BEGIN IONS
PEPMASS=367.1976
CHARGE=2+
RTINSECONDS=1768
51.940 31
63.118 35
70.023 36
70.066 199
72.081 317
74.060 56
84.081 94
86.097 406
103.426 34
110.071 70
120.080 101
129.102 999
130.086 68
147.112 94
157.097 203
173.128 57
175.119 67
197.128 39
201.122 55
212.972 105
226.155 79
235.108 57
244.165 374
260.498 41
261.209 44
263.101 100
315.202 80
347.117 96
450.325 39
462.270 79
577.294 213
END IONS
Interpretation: GVDFAPK [secure, 99%]
Modified residues: none
Elemental formula: C34H52N8O10
Calculated mass: 732.3806 Da
Share of listed intensity explained: 72%
Cleavages seen: 5 of 6
Protein match: SKI2 subunit of superkiller complex (SKIC2, A0ABI0P467)
Position in protein: 193-199
Taxon: Bos taurus
Order taken from the database: G1-V2
Assignments:
m/z 70.066: imm(P)
m/z 72.081: imm(V)
m/z 84.081: imm(K-NH3)
m/z 120.080: imm(F)
m/z 129.102: a2
m/z 130.086: y1-NH3
m/z 147.112: y1
m/z 157.097: b2
m/z 226.155: y2-H2O
m/z 235.108: DF-CO internal
m/z 244.165: y2
m/z 263.101: DF internal
m/z 315.202: y3
m/z 462.270: y4
m/z 577.294: y5

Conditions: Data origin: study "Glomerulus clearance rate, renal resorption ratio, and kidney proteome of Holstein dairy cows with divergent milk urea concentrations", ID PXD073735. The biological material was derived from Bos taurus. Sample details: strain: German Holstein; material: kidney cortex and medulla; medium: total mixed ration, 15% crude protein. Proteolysis was carried out with trypsin. The mass spectrometer used for acquisition was Q Exactive HF.